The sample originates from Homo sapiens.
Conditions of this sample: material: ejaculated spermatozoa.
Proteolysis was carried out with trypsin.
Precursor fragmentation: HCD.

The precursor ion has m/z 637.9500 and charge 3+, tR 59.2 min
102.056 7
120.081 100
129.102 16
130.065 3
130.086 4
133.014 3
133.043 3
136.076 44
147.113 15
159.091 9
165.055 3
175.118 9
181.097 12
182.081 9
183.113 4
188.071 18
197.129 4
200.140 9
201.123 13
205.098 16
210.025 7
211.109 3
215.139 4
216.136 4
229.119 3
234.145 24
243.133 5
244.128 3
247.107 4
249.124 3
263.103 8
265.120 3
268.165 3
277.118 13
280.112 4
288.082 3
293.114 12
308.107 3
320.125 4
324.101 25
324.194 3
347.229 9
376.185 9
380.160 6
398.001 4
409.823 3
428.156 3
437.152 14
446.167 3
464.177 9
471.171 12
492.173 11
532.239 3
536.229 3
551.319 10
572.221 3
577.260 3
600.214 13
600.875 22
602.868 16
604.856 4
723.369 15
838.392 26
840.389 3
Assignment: YC[Carbamidomethyl]FEVFDLN[Deamidated]GDGFISK (90%)
Chemical formula: C88H122N18O28S
Mass error: -6.0 ppm
Share of listed intensity explained: 67%
Measured neutral mass: 1910.828 Da
Assignments:
147.113 y1
234.145 y2
347.229 y3
551.319 y5
723.369 y7
838.392 y8
324.101 b2
471.171 b3
600.214 b4
129.102 y1-H2O
130.086 y1-NH3
216.136 y2-H2O
572.221 a4
183.113 int. IS-H2O
201.123 int. IS
205.098 int. GF
211.109 int. EV-H2O
229.119 int. EV
249.124 int. FE-CO
263.103 int. FD
277.118 int. FE
280.112 int. C[Carbamidomethyl]F-CO
288.082 int. N[Deamidated]GD
308.107 int. C[Carbamidomethyl]F
320.125 int. DGF
376.185 int. FEV
437.152 int. C[Carbamidomethyl]FE
102.056 Imm-E
120.081 Imm-F
133.043 Imm-C(cam)
136.076 Imm-Y